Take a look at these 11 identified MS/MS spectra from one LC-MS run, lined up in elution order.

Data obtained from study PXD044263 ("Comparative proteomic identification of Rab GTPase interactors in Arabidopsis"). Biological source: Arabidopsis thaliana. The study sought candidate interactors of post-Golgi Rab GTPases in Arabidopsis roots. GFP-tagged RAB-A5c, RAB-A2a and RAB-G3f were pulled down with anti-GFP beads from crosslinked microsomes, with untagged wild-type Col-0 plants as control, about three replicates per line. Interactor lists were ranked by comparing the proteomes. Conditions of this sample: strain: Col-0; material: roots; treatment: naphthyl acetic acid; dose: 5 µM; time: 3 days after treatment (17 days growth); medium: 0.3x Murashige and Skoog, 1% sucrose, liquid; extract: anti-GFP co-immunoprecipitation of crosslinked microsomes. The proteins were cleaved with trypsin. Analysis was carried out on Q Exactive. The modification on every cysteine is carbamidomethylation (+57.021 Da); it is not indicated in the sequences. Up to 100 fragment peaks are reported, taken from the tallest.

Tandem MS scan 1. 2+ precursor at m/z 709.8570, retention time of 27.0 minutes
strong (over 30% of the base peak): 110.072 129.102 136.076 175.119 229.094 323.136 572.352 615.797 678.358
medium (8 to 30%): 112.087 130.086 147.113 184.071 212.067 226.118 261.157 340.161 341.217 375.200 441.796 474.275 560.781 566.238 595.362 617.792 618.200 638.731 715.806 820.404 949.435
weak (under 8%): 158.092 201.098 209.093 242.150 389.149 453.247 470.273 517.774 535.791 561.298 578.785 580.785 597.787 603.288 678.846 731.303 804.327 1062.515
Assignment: NNKLEMQSVNNK - 99%
Calculated mass: 1417.6984 Da
Precursor mass error: +0.8 ppm
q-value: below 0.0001
Residues whose order the peaks leave open: M6-Q7
Assigned peaks: y1-18 129.102, b2 229.094, y3 375.200, y1 147.113, y8 949.435, y1-17 130.086, b2-17 212.067, y2 261.157, y7 820.404, b3-17 340.161, y4 474.275, b4-17 453.247, y9 1062.515, y5 561.298, a2 201.098, internal-EMQ 389.149, b4 470.273

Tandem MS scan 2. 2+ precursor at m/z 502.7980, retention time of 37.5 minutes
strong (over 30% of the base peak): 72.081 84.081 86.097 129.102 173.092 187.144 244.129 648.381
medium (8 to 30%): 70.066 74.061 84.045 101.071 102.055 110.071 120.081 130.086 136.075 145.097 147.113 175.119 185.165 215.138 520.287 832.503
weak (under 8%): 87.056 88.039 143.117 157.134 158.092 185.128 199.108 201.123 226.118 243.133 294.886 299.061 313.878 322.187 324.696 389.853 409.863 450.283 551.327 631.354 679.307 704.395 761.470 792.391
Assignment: TAALPTFRK - 99%
Calculated mass: 1003.5815 Da
Precursor mass error: -0.0 ppm
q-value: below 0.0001
Residues whose order the peaks leave open: T1-A2, F7-R8
Assigned peaks: L/I immonium 86.097, b2 173.092, y5 648.381, b3 244.129, K-17 immonium 84.081, y1-18 129.102, a2 145.097, P immonium 70.066, F immonium 120.081, y1 147.113, a1 74.061, y7 832.503, y1-17 130.086, y3 450.283, internal-PT 199.108, internal-AL-28 157.134, y5(2+) 324.696, y5-17 631.354, y6 761.470, y4 551.327, internal-AL 185.128, b3-18 226.118

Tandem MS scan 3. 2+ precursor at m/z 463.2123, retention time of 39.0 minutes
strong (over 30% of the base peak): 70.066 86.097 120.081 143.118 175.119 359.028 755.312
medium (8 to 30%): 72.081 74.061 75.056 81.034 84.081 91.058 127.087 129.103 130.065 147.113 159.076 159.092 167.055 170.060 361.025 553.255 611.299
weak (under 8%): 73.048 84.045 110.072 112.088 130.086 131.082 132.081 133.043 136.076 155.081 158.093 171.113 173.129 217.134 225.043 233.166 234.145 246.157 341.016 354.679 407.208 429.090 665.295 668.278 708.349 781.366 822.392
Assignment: GISDCFAR - 99%
Calculated mass: 924.4124 Da
Precursor mass error: -2.5 ppm
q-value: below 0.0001
Residues whose order the peaks leave open: G1-I2, C5-F6
Assigned peaks: a2 143.118, L/I immonium 86.097, F immonium 120.081, y6 755.312, y1 175.119, y4 553.255, b2 171.113, C(cam) immonium 133.043, y1-17 158.093, R-17 immonium 112.088, y2 246.157, y5 668.278
Likely interfering peptide: TGGPFGTMR, 2+, precursor 462.22. Ions: b2 159.076, y3 407.208, y5 611.299, y6 708.349, y8 822.392

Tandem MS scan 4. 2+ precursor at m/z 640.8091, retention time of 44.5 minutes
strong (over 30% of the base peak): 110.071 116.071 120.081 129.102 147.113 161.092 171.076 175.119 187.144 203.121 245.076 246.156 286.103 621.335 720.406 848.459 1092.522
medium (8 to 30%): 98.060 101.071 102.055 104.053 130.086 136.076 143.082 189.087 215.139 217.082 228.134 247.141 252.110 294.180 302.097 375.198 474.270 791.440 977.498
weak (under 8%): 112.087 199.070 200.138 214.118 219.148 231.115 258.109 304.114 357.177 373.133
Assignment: STDEGAVFVEAR - 99%
Calculated mass: 1279.6044 Da
Precursor mass error: -0.6 ppm
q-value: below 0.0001
Residues whose order the peaks leave open: S1-T2
Assigned peaks: F immonium 120.081, y8 848.459, y5 621.335, b2-18 171.076, y2 246.156, y6 720.406, y1 175.119, y10 1092.522, a2 161.092, b3-18 286.103, internal-DE 245.076, y9 977.498, internal-DEG 302.097, internal-TD 217.082, y7 791.440, y4 474.270, b2 189.087, internal-GAV 228.134, E immonium 102.055, y3 375.198, internal-EGA 258.109, b3 304.114, internal-TD-18 199.070, internal-DEGA 373.133, internal-EGAV 357.177, R-17 immonium 112.087

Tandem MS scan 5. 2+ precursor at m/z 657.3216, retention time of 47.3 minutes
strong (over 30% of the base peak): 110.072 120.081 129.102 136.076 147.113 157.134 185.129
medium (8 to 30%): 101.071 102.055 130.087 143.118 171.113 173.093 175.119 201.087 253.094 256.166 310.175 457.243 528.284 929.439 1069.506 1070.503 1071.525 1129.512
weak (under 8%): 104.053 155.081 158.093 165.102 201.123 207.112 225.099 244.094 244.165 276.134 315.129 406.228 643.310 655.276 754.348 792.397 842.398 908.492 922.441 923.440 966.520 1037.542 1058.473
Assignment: ALAESAQDAFYK - 99%
Calculated mass: 1312.6299 Da
Precursor mass error: -1.0 ppm
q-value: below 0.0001
Residues whose order the peaks leave open: A1-L2, A6-Q7
Assigned peaks: a2 157.134, y1-18 129.102, b2 185.129, F immonium 120.081, Y immonium 136.076, y1 147.113, internal-AE 201.087, y1-17 130.087, y2 310.175, b3 256.166, y4 528.284, y8 929.439, E immonium 102.055, internal-AE-28 173.093, y3 457.243, y10 1129.512, Q immonium 101.071, y5 643.310, y7 842.398, internal-AQD 315.129, y9 1058.473, internal-QD 244.094, y6-17 754.348

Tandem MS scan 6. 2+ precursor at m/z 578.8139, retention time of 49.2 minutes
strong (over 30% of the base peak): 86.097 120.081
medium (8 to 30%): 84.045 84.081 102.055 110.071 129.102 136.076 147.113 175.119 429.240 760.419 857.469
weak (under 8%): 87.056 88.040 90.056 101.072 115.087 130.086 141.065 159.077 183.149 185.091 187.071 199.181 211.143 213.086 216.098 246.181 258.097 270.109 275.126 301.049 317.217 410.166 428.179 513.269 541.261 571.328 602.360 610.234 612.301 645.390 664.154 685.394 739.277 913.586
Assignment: ADLPDGSALAVK - 99%
Calculated mass: 1155.6136 Da
Precursor mass error: -0.3 ppm
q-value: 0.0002
Residues whose order the peaks leave open: A1-D2, G6-L9
Assigned peaks: L/I immonium 86.097, y1-18 129.102, K-17 immonium 84.081, y1 147.113, y8 760.419, y9 857.469, y9(2+) 429.240, internal-GSA 216.098, y1-17 130.086, b2 187.071, internal-LP 211.143, internal-LP-28 183.149, y7 645.390, internal-PD-28 185.091, internal-PD 213.086, a2 159.077, y2 246.181, D immonium 88.040, internal-PDGSAL 541.261, internal-PDG 270.109, y3 317.217, internal-PDGSA 428.179

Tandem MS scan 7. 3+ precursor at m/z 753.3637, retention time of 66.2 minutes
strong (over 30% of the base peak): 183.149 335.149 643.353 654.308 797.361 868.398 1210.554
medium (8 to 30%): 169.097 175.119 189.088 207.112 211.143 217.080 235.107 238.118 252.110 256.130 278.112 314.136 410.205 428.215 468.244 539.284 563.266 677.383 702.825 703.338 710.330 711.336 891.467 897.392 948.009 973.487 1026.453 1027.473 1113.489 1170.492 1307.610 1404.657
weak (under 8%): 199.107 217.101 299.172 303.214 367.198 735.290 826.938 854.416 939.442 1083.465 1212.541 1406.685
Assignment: SEPIPASATPPPSSAASFLDCR - 99%
Calculated mass: 2257.0685 Da
Precursor mass error: +0.3 ppm
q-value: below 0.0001
Residues whose order the peaks leave open: S1-E2, I4-T9, L19-D20
Assigned peaks: y2 335.149, internal-PI-28 183.149, y6 797.361, y12(2+) 654.308, y11 1210.554, y7 868.398, b2 217.080, y13 1404.657, y12 1307.610, y1 175.119, internal-PAS 256.130, internal-SF 235.107, internal-PI 211.143, b3 314.136, internal-SF-28 207.112, y5 710.330, internal-PASAT 428.215, y9 1026.453, y10 1113.489, y13(2+) 702.825, internal-PAS-18 238.118, internal-PA 169.097, a2 189.088, y4 563.266, internal-ATPP 367.198, y8 939.442, b9 854.416, internal-TP 199.107

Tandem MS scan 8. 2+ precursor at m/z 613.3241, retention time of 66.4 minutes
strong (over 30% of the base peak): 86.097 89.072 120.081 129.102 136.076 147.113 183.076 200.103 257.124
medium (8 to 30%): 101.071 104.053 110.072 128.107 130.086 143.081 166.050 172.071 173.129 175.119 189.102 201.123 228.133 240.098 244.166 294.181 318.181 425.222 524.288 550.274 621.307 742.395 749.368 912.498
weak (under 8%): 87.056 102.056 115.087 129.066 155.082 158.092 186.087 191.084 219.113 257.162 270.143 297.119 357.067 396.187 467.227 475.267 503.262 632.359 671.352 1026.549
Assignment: AQGAGVAFVMFK - 98%
Calculated mass: 1224.6325 Da
Precursor mass error: +0.9 ppm
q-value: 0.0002
Residues whose order the peaks leave open: A1-Q2, A4-V6
Assigned peaks: F immonium 120.081, y1-18 129.102, b2 200.103, y1 147.113, b2-17 183.076, b3 257.124, y2 294.181, y3 425.222, y1-17 130.086, internal-VAF 318.181, internal-AGV 228.133, y4 524.288, b3-17 240.098, y6 742.395, Q immonium 101.071, M immonium 104.053, b6-17 467.227, internal-GAG 186.087, y10 1026.549, y5 671.352

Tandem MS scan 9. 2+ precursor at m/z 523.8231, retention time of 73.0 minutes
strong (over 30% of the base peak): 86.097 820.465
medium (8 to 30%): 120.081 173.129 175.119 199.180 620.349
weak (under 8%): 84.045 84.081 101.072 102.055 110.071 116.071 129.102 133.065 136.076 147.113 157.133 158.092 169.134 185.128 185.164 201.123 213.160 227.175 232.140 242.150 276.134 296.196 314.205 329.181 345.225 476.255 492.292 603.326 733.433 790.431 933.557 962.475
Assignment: LLSLQFLGR - 99%
Calculated mass: 1045.6284 Da
Precursor mass error: +3.1 ppm
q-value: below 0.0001
Residues whose order the peaks leave open: none
Assigned peaks: L/I immonium 86.097, y7 820.465, a2 199.180, y1 175.119, F immonium 120.081, internal-LS-28 173.129, y5 620.349, b2 227.175, y4 492.292, y6 733.433, Q immonium 101.072, Q-17 immonium 84.045, internal-LS 201.123, y3 345.225, b3-18 296.196, internal-SLQ 329.181, y2 232.140, y5-17 603.326, y8 933.557, y1-17 158.092, internal-LQ 242.150, b3 314.205, internal-QF 276.134

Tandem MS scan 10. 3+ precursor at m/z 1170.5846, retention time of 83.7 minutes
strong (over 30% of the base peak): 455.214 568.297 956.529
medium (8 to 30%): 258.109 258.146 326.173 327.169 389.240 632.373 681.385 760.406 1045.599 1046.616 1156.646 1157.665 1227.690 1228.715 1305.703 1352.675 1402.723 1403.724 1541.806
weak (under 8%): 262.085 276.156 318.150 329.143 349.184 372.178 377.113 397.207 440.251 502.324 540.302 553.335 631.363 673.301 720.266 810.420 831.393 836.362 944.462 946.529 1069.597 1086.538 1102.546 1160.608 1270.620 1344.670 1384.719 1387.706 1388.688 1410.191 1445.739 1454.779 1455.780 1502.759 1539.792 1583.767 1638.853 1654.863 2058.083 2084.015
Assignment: LGM[Oxidation]GTNM[Oxidation]YPSAALLGTDKDSNIASIPVEELIEK - 90%
Calculated mass: 3508.7317 Da
Precursor mass error: +0.1 ppm
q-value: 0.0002
Residues whose order the peaks leave open: L1-M3, G4-Y8, P9-L14, G15-I22, P26-V27, E32-K33
Assigned peaks: y8 956.529, internal-PVEE 455.214, internal-PVEEL 568.297, y11 1227.690, y10 1156.646, internal-PVE 326.173, internal-PVEELI 681.385, internal-PSAA 327.169, y2-18 258.146, y25(2+) 1305.703, y6 760.406, y3 389.240, y2 276.156, y4 502.324, y5 631.363, y15-18 1638.853, y9 1069.597, b7-64 673.301, internal-GM[Oxidation]G 262.085, b8-64 836.362, b14-64 1388.688, internal-EEL 372.178, internal-PSAAL 440.251, b3 318.150, internal-PSAALL 553.335, y19 2058.083, b7-17 720.266

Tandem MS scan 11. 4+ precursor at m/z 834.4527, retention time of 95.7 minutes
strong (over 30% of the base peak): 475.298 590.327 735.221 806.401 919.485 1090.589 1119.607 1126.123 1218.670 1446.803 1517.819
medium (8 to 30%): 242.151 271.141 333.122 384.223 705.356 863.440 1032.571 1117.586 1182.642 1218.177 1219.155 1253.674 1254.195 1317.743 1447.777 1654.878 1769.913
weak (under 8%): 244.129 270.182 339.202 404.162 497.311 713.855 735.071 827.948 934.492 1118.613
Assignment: LNVGLACTAALAGAAVLNHAEVVSLITDDATKR - 99%
Calculated mass: 3333.7715 Da
Precursor mass error: +3.1 ppm
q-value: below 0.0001
Residues whose order the peaks leave open: L1-G4, A6-T8, G13-N18, A30-R33
Assigned peaks: y7 806.401, y10 1119.607, y8 919.485, y21(2+) 1090.589, y11 1218.670, y4 475.298, y22(2+) 1126.123, y14 1517.819, y5 590.327, y13 1446.803, y12 1317.743, b4 384.223, y6 705.356, y23(2+) 1182.642, internal-ACT 333.122, y25(2+) 1253.674, y22-17(2+) 1117.586, internal-NVG 271.141, y24(2+) 1218.177, y9 1032.571, y15 1654.878, internal-GLA 242.151, internal-TAA 244.129, b5 497.311, internal-VGL 270.182, internal-ACTA 404.162, y15(2+) 827.948